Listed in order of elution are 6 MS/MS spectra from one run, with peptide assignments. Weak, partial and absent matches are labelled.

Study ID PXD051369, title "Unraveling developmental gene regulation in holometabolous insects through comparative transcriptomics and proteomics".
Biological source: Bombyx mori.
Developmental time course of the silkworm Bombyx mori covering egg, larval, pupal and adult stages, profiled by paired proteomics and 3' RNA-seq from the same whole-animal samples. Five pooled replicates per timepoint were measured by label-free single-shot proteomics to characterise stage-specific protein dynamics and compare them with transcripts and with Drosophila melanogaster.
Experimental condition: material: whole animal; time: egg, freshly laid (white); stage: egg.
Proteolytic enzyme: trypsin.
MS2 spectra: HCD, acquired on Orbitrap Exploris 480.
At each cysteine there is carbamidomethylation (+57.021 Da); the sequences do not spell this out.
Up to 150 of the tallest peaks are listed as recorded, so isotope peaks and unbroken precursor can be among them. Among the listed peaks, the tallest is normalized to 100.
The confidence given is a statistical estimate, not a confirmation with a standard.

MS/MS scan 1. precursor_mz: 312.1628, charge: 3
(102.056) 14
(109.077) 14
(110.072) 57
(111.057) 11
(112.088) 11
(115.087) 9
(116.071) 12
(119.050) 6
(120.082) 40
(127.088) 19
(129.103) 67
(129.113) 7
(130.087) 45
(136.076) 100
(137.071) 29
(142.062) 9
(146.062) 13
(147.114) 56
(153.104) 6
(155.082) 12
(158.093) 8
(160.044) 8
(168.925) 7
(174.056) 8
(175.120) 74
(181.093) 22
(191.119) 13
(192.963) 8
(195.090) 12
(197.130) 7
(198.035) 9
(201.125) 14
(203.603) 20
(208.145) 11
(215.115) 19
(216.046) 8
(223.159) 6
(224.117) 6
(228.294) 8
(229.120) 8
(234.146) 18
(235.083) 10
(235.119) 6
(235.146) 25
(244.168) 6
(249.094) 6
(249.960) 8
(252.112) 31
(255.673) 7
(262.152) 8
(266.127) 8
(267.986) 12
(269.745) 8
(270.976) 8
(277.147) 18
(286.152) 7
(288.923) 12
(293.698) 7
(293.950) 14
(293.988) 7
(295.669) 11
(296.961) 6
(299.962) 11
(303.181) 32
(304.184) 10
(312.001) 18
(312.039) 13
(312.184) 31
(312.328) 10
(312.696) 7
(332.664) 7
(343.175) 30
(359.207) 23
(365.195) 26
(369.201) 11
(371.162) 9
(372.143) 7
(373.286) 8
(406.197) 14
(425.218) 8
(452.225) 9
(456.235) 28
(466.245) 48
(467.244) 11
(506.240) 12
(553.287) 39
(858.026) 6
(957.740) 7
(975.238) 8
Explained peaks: none made
Best candidate: no peptide assigned

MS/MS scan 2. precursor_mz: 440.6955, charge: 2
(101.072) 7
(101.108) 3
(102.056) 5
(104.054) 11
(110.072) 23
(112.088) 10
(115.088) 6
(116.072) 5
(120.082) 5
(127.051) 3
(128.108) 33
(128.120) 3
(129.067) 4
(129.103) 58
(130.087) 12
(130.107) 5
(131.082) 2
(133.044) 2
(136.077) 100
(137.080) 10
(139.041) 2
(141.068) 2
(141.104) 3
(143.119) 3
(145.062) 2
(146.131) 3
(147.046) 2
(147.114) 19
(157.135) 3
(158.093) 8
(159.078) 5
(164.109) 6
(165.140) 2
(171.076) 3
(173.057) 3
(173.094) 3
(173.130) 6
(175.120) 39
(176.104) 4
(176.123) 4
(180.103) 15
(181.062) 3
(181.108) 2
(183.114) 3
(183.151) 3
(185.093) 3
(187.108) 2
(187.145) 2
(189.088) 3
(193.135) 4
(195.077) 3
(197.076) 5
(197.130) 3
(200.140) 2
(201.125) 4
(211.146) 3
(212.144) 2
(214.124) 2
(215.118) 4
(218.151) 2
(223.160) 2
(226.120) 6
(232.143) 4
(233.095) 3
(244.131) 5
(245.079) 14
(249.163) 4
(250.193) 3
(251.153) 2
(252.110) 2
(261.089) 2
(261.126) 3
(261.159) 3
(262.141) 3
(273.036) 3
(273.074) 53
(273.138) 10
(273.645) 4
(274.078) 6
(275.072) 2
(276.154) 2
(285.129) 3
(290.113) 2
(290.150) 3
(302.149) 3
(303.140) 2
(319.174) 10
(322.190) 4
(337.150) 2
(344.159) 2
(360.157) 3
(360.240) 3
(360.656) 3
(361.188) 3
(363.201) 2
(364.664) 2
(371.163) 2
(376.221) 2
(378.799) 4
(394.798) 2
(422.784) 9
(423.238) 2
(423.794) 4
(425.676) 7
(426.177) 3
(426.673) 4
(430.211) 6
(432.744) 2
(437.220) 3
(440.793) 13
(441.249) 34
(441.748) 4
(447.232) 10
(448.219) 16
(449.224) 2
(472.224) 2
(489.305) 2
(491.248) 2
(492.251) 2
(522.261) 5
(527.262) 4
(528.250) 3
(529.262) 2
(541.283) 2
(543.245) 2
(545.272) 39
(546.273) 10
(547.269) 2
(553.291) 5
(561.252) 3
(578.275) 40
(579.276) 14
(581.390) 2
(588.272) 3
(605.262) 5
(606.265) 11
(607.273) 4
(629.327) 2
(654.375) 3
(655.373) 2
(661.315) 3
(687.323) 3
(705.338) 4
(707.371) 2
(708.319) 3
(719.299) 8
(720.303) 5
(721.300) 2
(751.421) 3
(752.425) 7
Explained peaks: 175.12 = y1; 290.15 = y2; 361.19 = y3; 448.22 = y4; 545.27 = y5; 273.14 = y5++; 708.32 = y6; 173.06 = b2; 158.09 = y1-NH3; 344.16 = y3-NH3; 430.21 = y4-H2O; 527.26 = y5-H2O; 528.25 = y5-NH3; 145.06 = a2; 112.09 = imm. R-NH3; 136.08 = imm. Y; 137.08 = imm. Y isotope; 176.12 = y1 isotope; 449.22 = y4 isotope; 546.27 = y5 isotope
Best candidate: GDYPSADR
Estimated probability: 95%
Other candidates: none found
Formula: C36H53N11O15; Matched intensity: 27%

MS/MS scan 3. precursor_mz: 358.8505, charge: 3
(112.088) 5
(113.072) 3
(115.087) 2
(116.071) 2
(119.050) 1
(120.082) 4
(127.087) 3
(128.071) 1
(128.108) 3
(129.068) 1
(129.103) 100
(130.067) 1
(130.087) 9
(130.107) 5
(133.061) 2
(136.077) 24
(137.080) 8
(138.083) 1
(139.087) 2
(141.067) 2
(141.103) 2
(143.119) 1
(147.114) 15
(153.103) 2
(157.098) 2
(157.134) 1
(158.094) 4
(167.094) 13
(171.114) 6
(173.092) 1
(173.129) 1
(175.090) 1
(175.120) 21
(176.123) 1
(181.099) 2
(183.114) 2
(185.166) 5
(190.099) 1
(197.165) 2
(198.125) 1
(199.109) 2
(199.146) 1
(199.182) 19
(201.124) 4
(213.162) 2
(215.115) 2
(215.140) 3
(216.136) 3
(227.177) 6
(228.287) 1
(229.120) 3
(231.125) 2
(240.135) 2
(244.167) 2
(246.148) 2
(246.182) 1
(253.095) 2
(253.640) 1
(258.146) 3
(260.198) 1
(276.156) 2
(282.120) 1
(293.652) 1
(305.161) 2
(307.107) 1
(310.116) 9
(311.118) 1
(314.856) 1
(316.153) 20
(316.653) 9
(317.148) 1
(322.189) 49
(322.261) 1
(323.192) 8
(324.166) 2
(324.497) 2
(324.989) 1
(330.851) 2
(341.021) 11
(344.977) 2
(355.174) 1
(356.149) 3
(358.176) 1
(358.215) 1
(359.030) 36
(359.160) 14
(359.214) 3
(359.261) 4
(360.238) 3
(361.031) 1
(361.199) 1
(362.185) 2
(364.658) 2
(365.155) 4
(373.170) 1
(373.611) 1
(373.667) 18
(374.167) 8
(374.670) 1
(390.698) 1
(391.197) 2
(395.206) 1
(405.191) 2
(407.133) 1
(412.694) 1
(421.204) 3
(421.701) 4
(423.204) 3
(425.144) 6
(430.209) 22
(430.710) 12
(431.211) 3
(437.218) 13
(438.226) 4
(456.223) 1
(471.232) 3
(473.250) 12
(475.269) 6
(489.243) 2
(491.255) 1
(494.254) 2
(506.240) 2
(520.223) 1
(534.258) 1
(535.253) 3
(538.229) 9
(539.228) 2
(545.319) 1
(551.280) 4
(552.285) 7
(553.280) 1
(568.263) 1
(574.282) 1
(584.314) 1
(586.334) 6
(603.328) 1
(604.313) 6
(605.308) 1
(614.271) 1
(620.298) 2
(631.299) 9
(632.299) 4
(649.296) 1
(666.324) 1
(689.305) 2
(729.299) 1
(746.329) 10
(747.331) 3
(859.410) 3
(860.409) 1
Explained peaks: 147.11 = y1; 276.16 = y2; 859.41 = y7; 430.21 = y7++; 494.25 = y8++; 216.14 = b2; 173.09 = b3++; 129.10 = y1-H2O; 130.09 = y1-NH3; 258.15 = y2-H2O; 130.07 = y2-NH3++; 421.20 = y7-H2O++; 421.70 = y7-NH3++; 198.13 = b2-H2O; 199.11 = b2-NH3; 391.20 = b7-H2O++; 130.11 = y1-H2O isotope; 430.71 = y7++ isotope; 431.21 = y7++ 2nd isotope; 860.41 = y7 isotope
Best candidate: SKEDLPEEK
Estimated probability: 60%
Other candidates: none found

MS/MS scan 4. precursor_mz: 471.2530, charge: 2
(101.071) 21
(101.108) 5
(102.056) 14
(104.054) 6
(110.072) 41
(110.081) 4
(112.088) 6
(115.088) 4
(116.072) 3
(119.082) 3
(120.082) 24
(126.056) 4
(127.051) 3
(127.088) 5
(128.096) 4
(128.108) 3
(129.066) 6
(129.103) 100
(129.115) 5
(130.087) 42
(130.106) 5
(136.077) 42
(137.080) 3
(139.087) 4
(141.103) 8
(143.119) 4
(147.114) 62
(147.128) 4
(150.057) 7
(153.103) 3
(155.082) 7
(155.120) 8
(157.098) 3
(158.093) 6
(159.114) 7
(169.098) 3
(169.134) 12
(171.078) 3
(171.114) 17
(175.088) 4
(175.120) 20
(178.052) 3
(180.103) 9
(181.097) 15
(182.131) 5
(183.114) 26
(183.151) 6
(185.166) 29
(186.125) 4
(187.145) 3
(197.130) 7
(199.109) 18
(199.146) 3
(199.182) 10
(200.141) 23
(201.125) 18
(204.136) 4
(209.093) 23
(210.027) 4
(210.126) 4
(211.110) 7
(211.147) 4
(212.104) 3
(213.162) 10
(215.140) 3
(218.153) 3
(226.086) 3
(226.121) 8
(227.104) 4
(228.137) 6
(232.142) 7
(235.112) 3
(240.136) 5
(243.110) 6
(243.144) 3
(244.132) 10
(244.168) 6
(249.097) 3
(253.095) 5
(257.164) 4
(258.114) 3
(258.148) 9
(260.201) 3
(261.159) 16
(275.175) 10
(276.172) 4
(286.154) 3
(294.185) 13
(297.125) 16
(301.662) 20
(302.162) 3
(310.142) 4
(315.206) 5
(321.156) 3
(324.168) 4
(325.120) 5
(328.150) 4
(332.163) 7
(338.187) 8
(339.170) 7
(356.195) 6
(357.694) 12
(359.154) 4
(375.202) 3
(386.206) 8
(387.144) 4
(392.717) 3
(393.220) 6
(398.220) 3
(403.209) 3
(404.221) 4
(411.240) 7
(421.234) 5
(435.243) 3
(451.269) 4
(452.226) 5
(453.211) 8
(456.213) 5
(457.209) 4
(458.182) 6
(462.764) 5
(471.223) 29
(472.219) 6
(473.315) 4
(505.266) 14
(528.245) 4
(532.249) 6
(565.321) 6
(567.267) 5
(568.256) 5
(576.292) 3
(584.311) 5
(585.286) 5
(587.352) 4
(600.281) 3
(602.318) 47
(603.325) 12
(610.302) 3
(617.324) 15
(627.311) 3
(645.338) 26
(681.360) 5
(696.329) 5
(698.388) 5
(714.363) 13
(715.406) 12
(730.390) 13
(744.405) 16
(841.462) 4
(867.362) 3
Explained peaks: 147.11 = y1; 275.18 = y2; 404.22 = y3; 505.27 = y4; 602.32 = y5; 301.66 = y5++; 715.41 = y6; 227.10 = b2; 129.10 = y1-H2O; 130.09 = y1-NH3; 257.16 = y2-H2O; 258.15 = y2-NH3; 386.21 = y3-H2O; 244.13 = y4-H2O++; 584.31 = y5-H2O; 585.29 = y5-NH3; 698.39 = y6-NH3; 398.22 = y7-NH3++; 209.09 = b2-H2O; 102.06 = a1; 199.11 = a2; 456.21 = int(PTEQ); 101.07 = imm. Q; 101.11 = imm. K; 130.11 = y1-H2O isotope; 302.16 = y5++ isotope; 603.33 = y5 isotope
Best candidate: EPLPTEQK
Estimated probability: 95%
Other candidates: none found
Formula: C41H68N10O15; Matched intensity: 34%

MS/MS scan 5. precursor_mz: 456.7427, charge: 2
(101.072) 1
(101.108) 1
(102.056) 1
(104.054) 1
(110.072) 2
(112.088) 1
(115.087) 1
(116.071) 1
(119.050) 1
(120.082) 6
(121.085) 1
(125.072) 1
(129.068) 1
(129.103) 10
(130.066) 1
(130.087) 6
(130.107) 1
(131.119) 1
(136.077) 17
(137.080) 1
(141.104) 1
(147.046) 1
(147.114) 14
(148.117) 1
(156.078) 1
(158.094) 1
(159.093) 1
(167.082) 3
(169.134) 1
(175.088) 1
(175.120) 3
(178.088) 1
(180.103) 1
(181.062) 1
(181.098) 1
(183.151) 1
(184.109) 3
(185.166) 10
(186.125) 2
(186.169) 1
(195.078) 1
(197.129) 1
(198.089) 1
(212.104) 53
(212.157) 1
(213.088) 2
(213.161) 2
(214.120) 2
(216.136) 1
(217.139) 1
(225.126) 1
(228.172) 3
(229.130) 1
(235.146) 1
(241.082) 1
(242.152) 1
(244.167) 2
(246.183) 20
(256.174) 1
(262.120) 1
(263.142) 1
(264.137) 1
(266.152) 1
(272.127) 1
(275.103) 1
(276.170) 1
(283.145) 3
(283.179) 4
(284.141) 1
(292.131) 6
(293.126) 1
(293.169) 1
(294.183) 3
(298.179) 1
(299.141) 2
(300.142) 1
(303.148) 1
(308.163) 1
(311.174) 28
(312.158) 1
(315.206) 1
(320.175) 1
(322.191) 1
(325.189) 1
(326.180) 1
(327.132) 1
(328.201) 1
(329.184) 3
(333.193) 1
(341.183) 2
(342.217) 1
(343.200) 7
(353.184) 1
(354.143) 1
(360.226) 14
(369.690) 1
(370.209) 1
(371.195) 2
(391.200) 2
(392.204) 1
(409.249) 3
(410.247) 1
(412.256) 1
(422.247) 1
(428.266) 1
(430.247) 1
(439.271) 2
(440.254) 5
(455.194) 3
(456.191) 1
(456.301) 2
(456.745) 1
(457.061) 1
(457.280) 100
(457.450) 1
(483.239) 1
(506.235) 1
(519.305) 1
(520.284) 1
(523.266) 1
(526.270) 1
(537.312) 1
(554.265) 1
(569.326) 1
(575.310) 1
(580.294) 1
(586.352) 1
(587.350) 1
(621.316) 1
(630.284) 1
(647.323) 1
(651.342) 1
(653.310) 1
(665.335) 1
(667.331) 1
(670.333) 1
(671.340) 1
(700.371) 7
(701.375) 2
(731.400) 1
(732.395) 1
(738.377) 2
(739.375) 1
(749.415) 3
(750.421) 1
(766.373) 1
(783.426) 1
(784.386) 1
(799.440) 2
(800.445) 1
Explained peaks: none made
Best candidate: no peptide assigned

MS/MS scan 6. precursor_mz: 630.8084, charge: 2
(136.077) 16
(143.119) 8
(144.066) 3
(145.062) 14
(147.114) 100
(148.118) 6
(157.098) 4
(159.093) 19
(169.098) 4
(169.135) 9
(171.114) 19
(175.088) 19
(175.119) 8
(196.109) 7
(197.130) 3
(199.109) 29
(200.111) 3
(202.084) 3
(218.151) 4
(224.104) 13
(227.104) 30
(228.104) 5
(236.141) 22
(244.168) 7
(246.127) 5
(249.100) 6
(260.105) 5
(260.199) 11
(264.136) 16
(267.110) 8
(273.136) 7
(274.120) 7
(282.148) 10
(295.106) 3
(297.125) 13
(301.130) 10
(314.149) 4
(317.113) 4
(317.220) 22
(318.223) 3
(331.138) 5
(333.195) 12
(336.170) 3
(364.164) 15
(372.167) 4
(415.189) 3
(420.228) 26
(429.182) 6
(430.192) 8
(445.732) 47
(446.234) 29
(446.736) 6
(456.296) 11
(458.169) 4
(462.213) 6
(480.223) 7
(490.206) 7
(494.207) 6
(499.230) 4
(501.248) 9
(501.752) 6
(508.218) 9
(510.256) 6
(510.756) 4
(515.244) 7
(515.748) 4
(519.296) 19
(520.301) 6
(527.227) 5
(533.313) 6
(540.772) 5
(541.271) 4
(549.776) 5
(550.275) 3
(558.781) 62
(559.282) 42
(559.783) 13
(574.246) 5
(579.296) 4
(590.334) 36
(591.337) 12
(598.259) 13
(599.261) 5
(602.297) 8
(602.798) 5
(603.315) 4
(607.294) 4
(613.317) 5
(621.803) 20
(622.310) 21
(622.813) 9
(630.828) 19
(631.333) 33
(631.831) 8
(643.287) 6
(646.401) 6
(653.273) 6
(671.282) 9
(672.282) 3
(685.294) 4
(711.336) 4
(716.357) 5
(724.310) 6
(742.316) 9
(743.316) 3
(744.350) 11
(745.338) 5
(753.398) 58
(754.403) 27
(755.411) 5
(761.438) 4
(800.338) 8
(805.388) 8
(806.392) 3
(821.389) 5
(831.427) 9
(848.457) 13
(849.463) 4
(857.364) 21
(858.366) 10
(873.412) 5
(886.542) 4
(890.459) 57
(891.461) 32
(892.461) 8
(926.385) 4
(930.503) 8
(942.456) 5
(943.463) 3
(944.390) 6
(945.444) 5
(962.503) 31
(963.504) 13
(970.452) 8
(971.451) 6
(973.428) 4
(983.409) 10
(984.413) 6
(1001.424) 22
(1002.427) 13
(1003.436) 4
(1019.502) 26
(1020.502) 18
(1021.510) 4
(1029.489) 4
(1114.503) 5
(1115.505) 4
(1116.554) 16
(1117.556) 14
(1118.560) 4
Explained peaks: none made
Best candidate: unknown